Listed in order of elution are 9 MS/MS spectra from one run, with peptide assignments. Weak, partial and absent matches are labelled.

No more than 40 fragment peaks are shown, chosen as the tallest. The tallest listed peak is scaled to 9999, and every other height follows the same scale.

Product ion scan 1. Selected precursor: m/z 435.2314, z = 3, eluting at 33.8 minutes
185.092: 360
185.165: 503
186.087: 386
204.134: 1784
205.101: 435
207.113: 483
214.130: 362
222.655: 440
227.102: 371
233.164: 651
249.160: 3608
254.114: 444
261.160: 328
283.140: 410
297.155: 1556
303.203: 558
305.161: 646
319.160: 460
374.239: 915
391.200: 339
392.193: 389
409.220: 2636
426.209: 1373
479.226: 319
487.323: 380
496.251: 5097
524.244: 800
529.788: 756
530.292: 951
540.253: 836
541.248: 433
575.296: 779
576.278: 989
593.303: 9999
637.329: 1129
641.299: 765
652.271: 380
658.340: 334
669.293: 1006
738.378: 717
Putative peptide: RGPDNEFIAVGK isolated at M+1
P(correct): 0.99
Ions assigned: y(2) 204.134 | b(2) 214.130 | y(3) 303.203 | y(4) 374.239 | b(4) 426.209 | y(5) 487.323 | b(5) 540.253 | a(6) 641.299 | b(6)-NH3 652.271 | b(6) 669.293

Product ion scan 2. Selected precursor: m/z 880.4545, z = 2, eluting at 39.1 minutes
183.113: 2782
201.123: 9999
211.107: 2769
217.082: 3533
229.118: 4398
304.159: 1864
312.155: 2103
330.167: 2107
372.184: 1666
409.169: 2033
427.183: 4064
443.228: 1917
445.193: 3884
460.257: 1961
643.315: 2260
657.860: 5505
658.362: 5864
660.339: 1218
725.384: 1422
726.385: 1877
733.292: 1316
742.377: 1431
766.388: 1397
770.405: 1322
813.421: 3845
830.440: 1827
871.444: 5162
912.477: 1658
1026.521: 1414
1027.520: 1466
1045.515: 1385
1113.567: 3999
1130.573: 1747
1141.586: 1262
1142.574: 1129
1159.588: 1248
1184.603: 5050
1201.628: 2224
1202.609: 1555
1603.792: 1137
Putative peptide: EVTDIASNVAVAERER isolated at M+1
P(correct): 0.99
Ions assigned: a(2) 201.123 | b(2)-H2O 211.107 | int. TD 217.082 | b(2) 229.118 | y(2) 304.159 | b(3)-H2O 312.155 | b(3) 330.167 | int. ASNV 372.184 | b(4)-H2O 427.183 | y(3)-NH3 443.228 | b(4) 445.193 | y(3) 460.257 | y(5)-NH3 643.315 | y(12)^2+ 657.860 | y(12)^2+ isotope 658.362 | y(5) 660.339 | y(6)-NH3 742.377 | y(7)-NH3 813.421 | y(7) 830.440 | p-NH3^2+ 871.444 | y(8)-NH3 912.477 | y(9)-NH3 1026.521 | y(9)-NH3 isotope 1027.520 | y(10)-NH3 1113.567 | y(10) 1130.573 | y(11)-NH3 1184.603 | y(11) 1201.628

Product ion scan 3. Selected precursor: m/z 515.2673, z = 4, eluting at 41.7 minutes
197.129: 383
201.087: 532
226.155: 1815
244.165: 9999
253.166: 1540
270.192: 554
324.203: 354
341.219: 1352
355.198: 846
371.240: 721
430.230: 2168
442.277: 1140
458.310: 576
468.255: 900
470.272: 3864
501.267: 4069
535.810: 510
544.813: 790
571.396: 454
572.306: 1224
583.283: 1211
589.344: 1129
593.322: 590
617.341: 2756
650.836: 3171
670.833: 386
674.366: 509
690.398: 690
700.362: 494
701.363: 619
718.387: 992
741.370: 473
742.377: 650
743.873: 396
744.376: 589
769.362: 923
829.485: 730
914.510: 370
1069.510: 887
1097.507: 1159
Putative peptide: IRAEFTPVRN(+0.98)DWAAGEPK
P(correct): 0.98
Ions assigned: int. PV 197.129 | int. AE 201.087 | y(2)-H2O 226.155 | y(2) 244.165 | b(2)-NH3 253.166 | b(2) 270.192 | b(3)-NH3 324.203 | y(3)-H2O 355.198 | y(4) 430.230 | a(4) 442.277 | int. PVRN(+0.98) 468.255 | b(4) 470.272 | y(5) 501.267 | b(9)^2+ 535.810 | y(6) 572.306 | int. PVRN(+0.98)D 583.283 | a(5) 589.344 | b(10)^2+ 593.322 | b(5) 617.341 | b(11)^2+ 650.836 | y(12)^2+ 670.833 | a(6) 690.398 | b(6)-NH3 701.363 | b(6) 718.387 | b(12)^2+ 743.873 | b(12)^2+ isotope 744.376 | int. PVRN(+0.98)DW 769.362 | b(8) 914.510

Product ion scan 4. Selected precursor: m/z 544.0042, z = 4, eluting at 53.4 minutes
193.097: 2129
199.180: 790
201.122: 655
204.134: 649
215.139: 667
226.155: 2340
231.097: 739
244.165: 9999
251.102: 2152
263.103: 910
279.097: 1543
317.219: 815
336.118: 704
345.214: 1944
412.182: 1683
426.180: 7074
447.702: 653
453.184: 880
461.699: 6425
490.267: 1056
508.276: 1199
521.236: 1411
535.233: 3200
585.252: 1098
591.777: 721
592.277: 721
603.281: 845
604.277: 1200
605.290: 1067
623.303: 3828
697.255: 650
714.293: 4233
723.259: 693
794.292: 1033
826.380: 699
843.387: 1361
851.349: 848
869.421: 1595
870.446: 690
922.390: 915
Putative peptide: KPEDDEHAFLFGYDYTPK isolated at M+1
P(correct): 0.99
Ions assigned: b(2) 226.155 | y(2) 244.165 | int. YD-CO 251.102 | int. YD 279.097 | int. GYD 336.118 | y(3) 345.214 | b(7)^2+ 426.180 | b(8)-NH3^2+ 453.184 | b(8)^2+ 461.699 | y(4)-H2O 490.267 | y(4) 508.276 | b(9)^2+ 535.233 | b(5) 585.252 | b(10)^2+ 591.777 | b(10)^2+ isotope 592.277 | y(5)-H2O 605.290 | y(5) 623.303 | b(6) 714.293 | int. PEDDEH 723.259 | y(7) 843.387 | b(7) 851.349 | b(8) 922.390

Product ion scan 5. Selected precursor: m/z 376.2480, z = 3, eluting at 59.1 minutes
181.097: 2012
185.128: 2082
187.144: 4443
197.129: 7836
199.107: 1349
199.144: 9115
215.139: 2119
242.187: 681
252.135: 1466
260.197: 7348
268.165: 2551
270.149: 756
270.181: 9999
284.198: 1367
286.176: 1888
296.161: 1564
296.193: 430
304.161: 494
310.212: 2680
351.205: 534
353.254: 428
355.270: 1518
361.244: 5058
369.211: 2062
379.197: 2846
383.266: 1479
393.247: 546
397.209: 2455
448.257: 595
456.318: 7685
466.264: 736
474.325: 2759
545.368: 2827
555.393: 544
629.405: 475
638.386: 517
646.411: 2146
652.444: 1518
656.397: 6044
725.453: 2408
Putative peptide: VVALPTALTLK isolated at M+1
P(correct): 0.99
Ions assigned: int. PT-H2O 181.097 | int. AL 185.128 | int. LT-CO 187.144 | int. LT-H2O 197.129 | int. PT 199.107 | b(2) 199.144 | int. LT 215.139 | a(3) 242.187 | y(2) 260.197 | int. TAL-H2O 268.165 | b(3) 270.181 | int. VAL 284.198 | int. TAL 286.176 | a(4) 355.270 | y(3) 361.244 | b(4) 383.266 | y(4)-H2O 456.318 | y(4) 474.325 | y(5) 545.368 | y(6) 646.411 | y(7)-H2O 725.453

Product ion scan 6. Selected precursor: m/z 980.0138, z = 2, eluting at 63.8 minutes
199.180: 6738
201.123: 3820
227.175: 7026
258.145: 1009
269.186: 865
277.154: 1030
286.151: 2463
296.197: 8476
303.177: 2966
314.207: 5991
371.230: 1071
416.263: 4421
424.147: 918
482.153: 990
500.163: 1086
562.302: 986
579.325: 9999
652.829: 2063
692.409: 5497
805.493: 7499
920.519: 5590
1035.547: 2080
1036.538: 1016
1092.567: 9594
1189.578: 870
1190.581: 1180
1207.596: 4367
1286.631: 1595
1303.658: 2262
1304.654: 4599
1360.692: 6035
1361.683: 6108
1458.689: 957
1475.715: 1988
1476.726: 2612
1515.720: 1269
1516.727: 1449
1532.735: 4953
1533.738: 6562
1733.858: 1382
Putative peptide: ILSIGNGPN(+0.98)GDDIIYLRQ
P(correct): 0.95
Ions assigned: a(2) 199.180 | int. LS 201.123 | b(2) 227.175 | int. SIG 258.145 | int. IY 277.154 | y(2)-NH3 286.151 | b(3)-H2O 296.197 | y(2) 303.177 | b(3) 314.207 | int. LSIG 371.230 | y(3) 416.263 | int. PN(+0.98)GDD 500.163 | y(4)-NH3 562.302 | y(4) 579.325 | y(11)^2+ 652.829 | y(5) 692.409 | y(6) 805.493 | y(7) 920.519 | y(8) 1035.547 | y(9) 1092.567 | y(10)-H2O 1189.578 | y(10)-NH3 1190.581 | y(10) 1207.596 | y(11)-H2O 1286.631 | y(11) 1304.654 | y(12) 1361.683 | y(13)-NH3 1458.689 | y(13) 1475.715 | y(13) isotope 1476.726 | y(14)-NH3 1515.720 | y(14)-NH3 isotope 1516.727 | y(14) 1532.735 | y(14) isotope 1533.738

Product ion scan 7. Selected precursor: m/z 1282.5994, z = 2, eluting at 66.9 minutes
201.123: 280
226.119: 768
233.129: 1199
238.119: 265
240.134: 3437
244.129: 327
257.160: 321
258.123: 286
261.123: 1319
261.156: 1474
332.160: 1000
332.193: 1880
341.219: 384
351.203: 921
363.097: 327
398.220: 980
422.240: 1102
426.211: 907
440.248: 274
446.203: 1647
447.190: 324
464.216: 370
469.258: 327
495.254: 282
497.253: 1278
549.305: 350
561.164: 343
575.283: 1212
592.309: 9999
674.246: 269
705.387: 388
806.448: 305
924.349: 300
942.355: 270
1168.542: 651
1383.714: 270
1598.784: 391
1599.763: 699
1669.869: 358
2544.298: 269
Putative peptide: SLPAAWAGYSYIDSC(+57.02)DTIPYANK isolated at M+1
P(correct): 0.90
Ions assigned: b(2) 201.123 | int. PY-CO 233.129 | int. PAA 240.134 | y(2)-NH3 244.129 | int. AW 258.123 | int. PY 261.123 | y(2) 261.156 | int. PYA 332.160 | y(3) 332.193 | b(4)-H2O 351.203 | int. DSC(+57.02) 363.097 | b(5)-H2O 422.240 | int. PAAW 426.211 | b(5) 440.248 | int. PYAN 446.203 | y(4) 495.254 | int. PAAWA 497.253 | y(5)-NH3 575.283 | y(5) 592.309 | y(6) 705.387 | y(7) 806.448 | y(10) 1168.542

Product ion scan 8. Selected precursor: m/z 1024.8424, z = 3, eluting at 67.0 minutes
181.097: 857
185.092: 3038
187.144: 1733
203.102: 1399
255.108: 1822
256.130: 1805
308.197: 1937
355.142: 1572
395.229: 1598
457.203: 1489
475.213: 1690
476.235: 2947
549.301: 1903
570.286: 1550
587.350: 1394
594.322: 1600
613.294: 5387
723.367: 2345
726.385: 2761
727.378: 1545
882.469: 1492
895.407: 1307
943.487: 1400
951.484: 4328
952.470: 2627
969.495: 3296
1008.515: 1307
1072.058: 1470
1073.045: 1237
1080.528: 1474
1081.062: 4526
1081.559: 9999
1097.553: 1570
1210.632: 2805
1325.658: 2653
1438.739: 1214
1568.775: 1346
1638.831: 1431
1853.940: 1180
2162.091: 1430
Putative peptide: TTANSIYC(+57.02)PPLSQAEIDLQSGVLHAEEK isolated at M+1
P(correct): 0.99
Ions assigned: b(2)-H2O 185.092 | b(2) 203.102 | b(3)-H2O 256.130 | int. PPL 308.197 | int. C(+57.02)PP 355.142 | int. PPLS 395.229 | b(5)-H2O 457.203 | b(5) 475.213 | y(4) 476.235 | b(6)-H2O 570.286 | int. PPLSQA 594.322 | y(5) 613.294 | y(6) 726.385 | y(8) 882.469 | y(9)-H2O 951.484 | y(9)-NH3 952.470 | y(9) 969.495 | y(20)-H2O^2+ 1072.058 | y(10)-NH3 1080.528 | y(20)^2+ 1081.062 | y(20)^2+ isotope 1081.559 | y(10) 1097.553 | y(11) 1210.632 | y(12) 1325.658 | y(13) 1438.739 | y(15) 1638.831 | y(17) 1853.940

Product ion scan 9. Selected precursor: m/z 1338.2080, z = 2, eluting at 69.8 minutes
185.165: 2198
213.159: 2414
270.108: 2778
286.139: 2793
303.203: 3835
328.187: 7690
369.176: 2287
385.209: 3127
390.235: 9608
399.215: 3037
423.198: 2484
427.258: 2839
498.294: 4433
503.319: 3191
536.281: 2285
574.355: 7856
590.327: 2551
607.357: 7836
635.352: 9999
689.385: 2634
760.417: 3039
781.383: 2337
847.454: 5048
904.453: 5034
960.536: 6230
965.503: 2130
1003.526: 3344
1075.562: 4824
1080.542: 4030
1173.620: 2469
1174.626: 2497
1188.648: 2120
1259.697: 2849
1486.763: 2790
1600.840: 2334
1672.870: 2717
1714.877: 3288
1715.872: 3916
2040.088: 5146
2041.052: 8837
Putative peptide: IVDVAHPGDVGLNQAIDLSADALSGVK isolated at M+1
P(correct): 0.80
Runners-up: IVDVAHPGDVGLN(+0.98)QAIDLSADALSGVK - 0.10; IVDVAHPGDVGLNQ(+0.98)AIDLSADALSGVK - 0.10
The 1 Da shift has two readings: isotope or deamidation.
Ions assigned (top candidate): a(2) 185.165 | b(2) 213.159 | int. PGD 270.108 | int. DVA 286.139 | y(3) 303.203 | b(3) 328.187 | int. PGDV 369.176 | int. VDVA 385.209 | y(4) 390.235 | int. DVAH 423.198 | b(4) 427.258 | b(5) 498.294 | y(5) 503.319 | y(6) 574.355 | a(6) 607.357 | b(6) 635.352 | y(7) 689.385 | y(8) 760.417 | y(9) 847.454 | b(9) 904.453 | y(10) 960.536 | b(10) 1003.526 | y(11) 1075.562 | y(22)-NH3^2+ 1080.542 | b(12) 1173.620 | b(12) isotope 1174.626 | y(12) 1188.648 | y(13) 1259.697 | b(15) 1486.763 | b(17) 1714.877 | b(17) isotope 1715.872

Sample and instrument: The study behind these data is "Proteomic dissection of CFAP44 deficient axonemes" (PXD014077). Source organism: Leishmania mexicana MHOM/GT/2001/U1103. Conditions of this sample: strain: MHOM/GT/2001/U1103 Cas9 T7; material: flagellar skeletons (axonemes) of promastigotes; genotype: parental (Cas9 T7); extract: detergent- and salt-insoluble flagellar skeleton fraction. Peptides were generated by digestion with trypsin. Fragmentation: HCD; instrument: Q Exactive.